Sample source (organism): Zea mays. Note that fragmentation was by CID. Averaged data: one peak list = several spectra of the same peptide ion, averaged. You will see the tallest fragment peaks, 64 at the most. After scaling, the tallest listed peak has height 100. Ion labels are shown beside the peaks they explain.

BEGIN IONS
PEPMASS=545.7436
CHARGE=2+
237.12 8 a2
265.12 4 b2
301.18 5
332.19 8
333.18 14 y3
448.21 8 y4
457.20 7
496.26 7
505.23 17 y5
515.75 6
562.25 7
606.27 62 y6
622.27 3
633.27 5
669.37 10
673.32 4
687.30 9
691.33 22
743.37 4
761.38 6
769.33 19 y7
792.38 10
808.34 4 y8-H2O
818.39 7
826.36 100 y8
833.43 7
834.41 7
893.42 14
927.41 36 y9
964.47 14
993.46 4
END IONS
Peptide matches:
#1 YTGYTGDSAR (99%)
Molecular formula: C46H67N13O18
Calculated mass: 1089.4727 Da
Bonds covered: 7 of 9
Stretches of unproven order: S8-R10